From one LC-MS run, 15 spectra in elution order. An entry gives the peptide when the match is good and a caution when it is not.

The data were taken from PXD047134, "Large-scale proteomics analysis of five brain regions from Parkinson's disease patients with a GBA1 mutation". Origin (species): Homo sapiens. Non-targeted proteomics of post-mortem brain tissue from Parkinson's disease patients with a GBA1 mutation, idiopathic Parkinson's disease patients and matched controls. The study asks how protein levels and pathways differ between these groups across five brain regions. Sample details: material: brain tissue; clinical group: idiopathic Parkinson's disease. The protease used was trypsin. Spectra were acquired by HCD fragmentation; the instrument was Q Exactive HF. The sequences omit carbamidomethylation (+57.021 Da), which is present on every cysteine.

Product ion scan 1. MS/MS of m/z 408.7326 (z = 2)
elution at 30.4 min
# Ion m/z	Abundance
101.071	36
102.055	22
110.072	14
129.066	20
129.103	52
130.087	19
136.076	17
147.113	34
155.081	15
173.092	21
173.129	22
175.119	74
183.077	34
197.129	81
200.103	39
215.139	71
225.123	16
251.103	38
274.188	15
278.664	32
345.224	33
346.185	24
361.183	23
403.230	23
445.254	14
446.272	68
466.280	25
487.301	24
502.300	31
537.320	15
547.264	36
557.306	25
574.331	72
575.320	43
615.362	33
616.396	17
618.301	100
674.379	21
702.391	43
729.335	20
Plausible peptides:
  AAVTEAVR	strong
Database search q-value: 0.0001 | Taxon: Homo sapiens
Assignments:
y1: 175.119
y5: 575.320
y3: 345.224
y5-H2O: 557.306
immonium E: 102.055
y6: 674.379
y2: 274.188

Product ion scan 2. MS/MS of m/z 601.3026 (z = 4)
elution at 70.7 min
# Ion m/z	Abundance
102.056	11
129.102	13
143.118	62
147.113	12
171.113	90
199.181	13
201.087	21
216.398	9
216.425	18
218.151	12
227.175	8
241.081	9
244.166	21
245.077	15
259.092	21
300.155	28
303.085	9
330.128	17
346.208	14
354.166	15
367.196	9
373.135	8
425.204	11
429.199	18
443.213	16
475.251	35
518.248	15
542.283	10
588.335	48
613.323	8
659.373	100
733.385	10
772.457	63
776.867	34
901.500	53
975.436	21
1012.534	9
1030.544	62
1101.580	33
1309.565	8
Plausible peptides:
  IPEPVQSVPEEESHRESEVPK	weak
Assignments:
y13++: 776.867
y2: 244.166
y13+++: 518.248
y1-H2O: 129.102
y1: 147.113
immonium E: 102.056
b7-H2O: 733.385
y5-NH3: 542.283

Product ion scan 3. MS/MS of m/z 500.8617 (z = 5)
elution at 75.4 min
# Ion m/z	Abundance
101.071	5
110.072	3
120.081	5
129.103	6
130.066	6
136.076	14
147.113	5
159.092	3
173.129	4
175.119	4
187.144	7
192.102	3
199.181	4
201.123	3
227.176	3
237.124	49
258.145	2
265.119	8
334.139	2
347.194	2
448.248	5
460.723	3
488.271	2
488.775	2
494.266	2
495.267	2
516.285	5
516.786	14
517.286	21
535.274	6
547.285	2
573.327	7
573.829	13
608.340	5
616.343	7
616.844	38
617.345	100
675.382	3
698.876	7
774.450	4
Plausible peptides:
  LFHQHQEPAKPAVQAPWSTAEK	strong
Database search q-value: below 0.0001 | Taxon: Homo sapiens
Assignments:
y1-H2O: 129.103
y5: 535.274
immonium Q: 101.071
immonium F: 120.081
y1: 147.113
immonium W: 159.092
immonium H: 110.072
b7++: 460.723
b13+++: 495.267
y2-H2O: 258.145
y3: 347.194

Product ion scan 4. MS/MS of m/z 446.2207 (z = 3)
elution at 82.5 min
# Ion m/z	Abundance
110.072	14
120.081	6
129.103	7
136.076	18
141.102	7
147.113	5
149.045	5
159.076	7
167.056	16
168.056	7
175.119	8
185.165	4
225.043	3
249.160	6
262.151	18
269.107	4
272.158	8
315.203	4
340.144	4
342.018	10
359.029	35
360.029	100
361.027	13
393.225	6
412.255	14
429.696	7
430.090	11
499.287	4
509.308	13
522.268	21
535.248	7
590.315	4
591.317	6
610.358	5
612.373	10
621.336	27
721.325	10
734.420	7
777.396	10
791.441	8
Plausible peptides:
  YMHFLENQVR	weak
Assignments:
immonium Y: 136.076
immonium H: 110.072
y1: 175.119
immonium F: 120.081
Likely also present: GKLEAIITPPPAK/3 at m/z 445.61, with y1 147.113, y3 315.203, y4 412.255, b5 499.287, y5 509.308, y6 610.358, b6 612.373

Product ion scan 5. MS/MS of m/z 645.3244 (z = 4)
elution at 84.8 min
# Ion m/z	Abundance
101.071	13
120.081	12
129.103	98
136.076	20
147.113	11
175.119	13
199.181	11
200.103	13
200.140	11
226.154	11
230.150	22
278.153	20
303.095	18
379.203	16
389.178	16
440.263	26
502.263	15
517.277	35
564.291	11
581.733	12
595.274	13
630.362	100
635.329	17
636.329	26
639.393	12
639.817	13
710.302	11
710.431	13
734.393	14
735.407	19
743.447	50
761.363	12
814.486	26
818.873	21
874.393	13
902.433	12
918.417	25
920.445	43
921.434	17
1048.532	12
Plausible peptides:
  KPYQLIAQDNETEKPIDSETKM	very strong
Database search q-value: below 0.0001 | Taxon: Homo sapiens
Assignments:
b5: 630.362
b6: 743.447
y8: 920.445
b4: 517.277
b7: 814.486
y16++: 918.417
int. TK: 230.150
y14++: 818.873
immonium Y: 136.076
y2: 278.153
y3: 379.203
int. PYQL: 502.263
immonium Q: 101.071
y5: 595.274
y15-NH3++: 874.393
y11++: 639.817
int. AQ: 200.103
y9: 1048.532
y13++: 761.363
y8-H2O: 902.433
y6: 710.302
b2: 226.154

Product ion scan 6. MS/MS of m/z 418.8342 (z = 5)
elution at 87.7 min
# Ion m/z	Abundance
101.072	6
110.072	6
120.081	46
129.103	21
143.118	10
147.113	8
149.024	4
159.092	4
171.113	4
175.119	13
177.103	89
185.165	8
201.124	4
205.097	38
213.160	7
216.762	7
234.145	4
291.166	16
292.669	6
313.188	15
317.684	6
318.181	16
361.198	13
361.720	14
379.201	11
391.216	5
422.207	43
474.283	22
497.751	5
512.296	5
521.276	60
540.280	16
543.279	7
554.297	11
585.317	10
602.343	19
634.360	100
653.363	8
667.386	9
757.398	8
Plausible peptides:
  LDSGKELHINLIPNKQDR	weak
Assignments:
y1: 175.119
b10++: 554.297
y6++: 379.201
b12++: 667.386
y6: 757.398
immonium Q: 101.072
immonium H: 110.072
a2: 201.124
Likely also present: GFLVMGSK/2 at m/z 419.73, with y1 147.113, b2 205.097, y2 234.145, y3 291.166, b3 318.181, y4 422.207, y5 521.276, y6 634.360

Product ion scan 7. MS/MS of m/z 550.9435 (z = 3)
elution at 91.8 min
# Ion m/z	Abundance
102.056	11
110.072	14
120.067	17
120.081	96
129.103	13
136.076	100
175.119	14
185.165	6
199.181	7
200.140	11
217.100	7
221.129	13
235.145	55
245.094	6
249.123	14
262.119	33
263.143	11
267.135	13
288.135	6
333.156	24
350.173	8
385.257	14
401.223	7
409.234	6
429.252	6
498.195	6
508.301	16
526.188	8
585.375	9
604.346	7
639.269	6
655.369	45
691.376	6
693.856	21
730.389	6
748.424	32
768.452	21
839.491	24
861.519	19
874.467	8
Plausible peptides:
  EQLMNSSLGSGTASLR	weak
Assignments:
y1: 175.119
a1: 102.056
y6: 604.346
y4-NH3: 429.252
y7: 691.376
y8-H2O: 730.389

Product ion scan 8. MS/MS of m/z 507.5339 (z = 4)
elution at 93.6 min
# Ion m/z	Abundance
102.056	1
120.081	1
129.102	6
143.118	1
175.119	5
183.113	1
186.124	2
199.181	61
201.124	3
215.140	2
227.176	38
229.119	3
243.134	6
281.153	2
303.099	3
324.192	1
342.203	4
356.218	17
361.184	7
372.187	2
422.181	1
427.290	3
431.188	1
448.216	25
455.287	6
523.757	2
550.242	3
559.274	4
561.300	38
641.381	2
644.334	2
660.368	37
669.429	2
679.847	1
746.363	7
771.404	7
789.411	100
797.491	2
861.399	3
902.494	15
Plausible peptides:
  AGIKVTVAGLAGKDPVQCSR	strong
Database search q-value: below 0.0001 | Taxon: Homo sapiens
Assignments:
y6: 746.363
y1: 175.119
y10++: 559.274
y7: 861.399
y4: 550.242
b9: 797.491
y12++: 644.334
b7: 669.429
y9++: 523.757
b14++: 641.381
y3: 422.181
y13++: 679.847
Likely also present: LLEVLSGER/2 at m/z 508.29, with b2 227.176, b3 356.218, y3 361.184, y4 448.216, b4 455.287, y5 561.300, y6 660.368, y7 789.411, y8 902.494

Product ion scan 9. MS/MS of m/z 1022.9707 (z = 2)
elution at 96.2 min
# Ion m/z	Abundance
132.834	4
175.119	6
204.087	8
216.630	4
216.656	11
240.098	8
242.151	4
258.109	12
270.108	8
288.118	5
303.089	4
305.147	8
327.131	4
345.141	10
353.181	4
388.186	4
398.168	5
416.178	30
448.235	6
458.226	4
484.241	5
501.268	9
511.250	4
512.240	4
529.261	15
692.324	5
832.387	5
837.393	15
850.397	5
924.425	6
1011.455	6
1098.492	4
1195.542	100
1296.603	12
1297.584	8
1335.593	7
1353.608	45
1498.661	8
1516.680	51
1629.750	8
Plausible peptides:
  ASEQIYGTPSSSPYECLR	very strong
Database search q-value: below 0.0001 | Taxon: Homo sapiens
Assignments:
y10: 1195.542
y13: 1516.680
y12: 1353.608
b4: 416.178
y6: 837.393
b5: 529.261
int. EQ: 258.109
y11: 1296.603
int. SEQ: 345.141
a5: 501.268
b3-H2O: 270.108
y14: 1629.750
y13-H2O: 1498.661
int. EQ-H2O: 240.098
y12-H2O: 1335.593
y3: 448.235
y7: 924.425
y1: 175.119
y8: 1011.455
b4-H2O: 398.168
b8-H2O: 832.387
b8: 850.397
b6: 692.324
b3: 288.118
b5-NH3: 512.240
b5-H2O: 511.250
y9: 1098.492
a4: 388.186
int. QI: 242.151
int. SEQ-H2O: 327.131
int. SEQI: 458.226

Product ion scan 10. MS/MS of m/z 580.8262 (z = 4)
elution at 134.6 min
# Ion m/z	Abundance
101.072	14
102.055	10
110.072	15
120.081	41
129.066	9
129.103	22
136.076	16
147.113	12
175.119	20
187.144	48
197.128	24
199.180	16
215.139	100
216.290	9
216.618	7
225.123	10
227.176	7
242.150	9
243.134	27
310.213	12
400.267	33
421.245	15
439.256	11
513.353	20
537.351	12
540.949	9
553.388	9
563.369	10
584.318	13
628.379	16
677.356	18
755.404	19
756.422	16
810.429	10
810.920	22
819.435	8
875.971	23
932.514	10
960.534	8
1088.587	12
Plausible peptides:
  EILTLLQGVHQGAGFQDIPKR	very strong
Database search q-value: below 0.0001 | Taxon: Homo sapiens
Assignments:
a2: 215.139
immonium F: 120.081
y3: 400.267
b2: 243.134
y16++: 875.971
y15-NH3++: 810.920
y1: 175.119
y4: 513.353
y14++: 755.404
y12++: 677.356
y5: 628.379
int. IL-CO: 199.180
immonium H: 110.072
immonium Q: 101.072
y16+++: 584.318
y10: 1088.587
b4-H2O: 439.256
y17++: 932.514
b2-H2O: 225.123
y15-H2O++: 810.429
a1: 102.055
int. GA: 129.066
int. LQ: 242.150
y8: 960.534
y15++: 819.435
int. IL: 227.176

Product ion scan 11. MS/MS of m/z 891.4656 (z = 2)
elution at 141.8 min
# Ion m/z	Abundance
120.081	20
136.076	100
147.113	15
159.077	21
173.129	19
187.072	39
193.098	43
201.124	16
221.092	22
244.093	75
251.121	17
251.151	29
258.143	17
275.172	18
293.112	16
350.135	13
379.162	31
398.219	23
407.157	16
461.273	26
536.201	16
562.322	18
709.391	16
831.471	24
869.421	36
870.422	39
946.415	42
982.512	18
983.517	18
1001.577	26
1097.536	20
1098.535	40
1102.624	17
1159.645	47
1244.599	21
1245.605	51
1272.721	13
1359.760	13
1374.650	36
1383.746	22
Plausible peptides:
  FMGSSLGTGLGTLGNTIR	strong
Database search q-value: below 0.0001 | Taxon: Homo sapiens
Assignments:
y12: 1159.645
y10: 1001.577
y8: 831.471
immonium F: 120.081
y11: 1102.624
a2: 251.121
y14: 1359.760
y13: 1272.721
Likely also present: DAGYEFDICFTSVQK/2 at m/z 890.40, with y1 147.113, b2 187.072, b3 244.093, y2 275.172, b4 407.157, y4 461.273, b5 536.201, y5 562.322, y6 709.391, y7 869.421, y9 1097.536, y10 1244.599

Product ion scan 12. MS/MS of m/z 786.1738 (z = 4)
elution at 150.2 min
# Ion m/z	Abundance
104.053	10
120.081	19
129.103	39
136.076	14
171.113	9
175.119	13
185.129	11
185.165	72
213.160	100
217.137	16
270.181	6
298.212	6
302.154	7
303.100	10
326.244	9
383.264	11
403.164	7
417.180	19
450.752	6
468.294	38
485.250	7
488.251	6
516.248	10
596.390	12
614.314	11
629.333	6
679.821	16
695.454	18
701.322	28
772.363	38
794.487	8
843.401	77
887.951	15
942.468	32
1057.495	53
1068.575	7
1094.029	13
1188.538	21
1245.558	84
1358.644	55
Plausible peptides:
  IAILHENFTTVKPEDAYEDFIVKPPVR	strong
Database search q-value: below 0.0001 | Taxon: Homo sapiens
Assignments:
y4: 468.294
immonium F: 120.081
y6: 695.454
y15++: 887.951
immonium Y: 136.076
b19++: 1094.029
y1: 175.119
y5: 596.390
b2: 185.129
b3: 298.212
y7+++: 270.181
Likely also present: IVIGMDVAASEFYR/2 at m/z 785.90, with b2 213.160, b3 326.244, b4 383.264, y3 485.250, b6 629.333, y5 701.322, y6 772.363, y7 843.401, y8 942.468, y9 1057.495, y10 1188.538, y11 1245.558, y12 1358.644

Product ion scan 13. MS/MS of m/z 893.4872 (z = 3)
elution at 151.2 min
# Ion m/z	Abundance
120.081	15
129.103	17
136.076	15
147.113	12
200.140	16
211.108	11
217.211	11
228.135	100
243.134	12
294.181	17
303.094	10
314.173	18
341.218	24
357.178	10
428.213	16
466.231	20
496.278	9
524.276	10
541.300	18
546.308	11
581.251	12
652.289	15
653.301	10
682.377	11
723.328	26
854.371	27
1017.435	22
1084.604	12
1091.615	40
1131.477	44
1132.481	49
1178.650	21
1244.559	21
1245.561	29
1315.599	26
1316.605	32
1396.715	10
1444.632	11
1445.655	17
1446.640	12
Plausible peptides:
  EKISALQSAGVVVSMSPAQLGTTIYK	weak
Assignments:
y10: 1091.615
y11: 1178.650
y1-H2O: 129.103
immonium Y: 136.076
b11: 1084.604
y1: 147.113
y6: 682.377
y10++: 546.308
y13: 1396.715
Likely also present: LNLEAINYMAADGDFK/2 at m/z 892.93, with b2 228.135, y2 294.181, b3 341.218, y4 466.231, b5 541.300, y7 723.328, y8 854.371, y9 1017.435, y10 1131.477, y11 1244.559, y12 1315.599

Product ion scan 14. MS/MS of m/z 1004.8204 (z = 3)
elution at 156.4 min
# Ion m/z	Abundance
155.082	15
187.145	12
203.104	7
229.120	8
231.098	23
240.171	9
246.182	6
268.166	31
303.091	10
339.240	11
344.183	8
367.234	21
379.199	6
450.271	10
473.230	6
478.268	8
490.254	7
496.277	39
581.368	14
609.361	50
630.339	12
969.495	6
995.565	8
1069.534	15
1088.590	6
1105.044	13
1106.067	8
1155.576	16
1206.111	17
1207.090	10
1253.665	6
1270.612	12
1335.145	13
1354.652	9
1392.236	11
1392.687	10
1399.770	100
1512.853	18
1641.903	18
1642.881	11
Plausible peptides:
  TELEETTAEAEEEIQALTAHRDEIQR	strong
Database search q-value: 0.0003 | Taxon: Homo sapiens
Assignments:
b2: 231.098
y21++: 1206.111
y20++: 1155.576
y18++: 1069.534
y19++: 1105.044
y23++: 1335.145
y22++: 1270.612
b3: 344.183
a2: 203.104
b4: 473.230
y16++: 969.495
Likely also present: PGIVELPTLEELKVDEVK/2 at m/z 1004.57, with b2 155.082, y2 246.182, b3 268.166, b4 367.234, y4 490.254, b5 496.277, b6 609.361, y9 1088.590, y12 1399.770, y13 1512.853, y14 1641.903

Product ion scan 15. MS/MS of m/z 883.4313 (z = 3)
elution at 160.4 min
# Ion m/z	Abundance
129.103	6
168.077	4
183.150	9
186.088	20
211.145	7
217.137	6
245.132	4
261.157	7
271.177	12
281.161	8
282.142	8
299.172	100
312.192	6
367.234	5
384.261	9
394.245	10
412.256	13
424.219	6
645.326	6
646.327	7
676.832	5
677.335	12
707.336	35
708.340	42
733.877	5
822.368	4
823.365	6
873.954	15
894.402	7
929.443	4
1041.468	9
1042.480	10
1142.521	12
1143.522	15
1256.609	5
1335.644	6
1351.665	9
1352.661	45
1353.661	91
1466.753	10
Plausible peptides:
  MLMGLDLLVFAHDHVGHGQSEGER	weak
Assignments:
y15-NH3++: 823.365
a2: 217.137
y17-NH3++: 929.443
b2: 245.132
Likely also present: QGLLPLTFADPADYNK/2 at m/z 881.96, with b2 186.088, y2 261.157, b3 299.172, b4 412.256, y3 424.219, y6 707.336, y7 822.368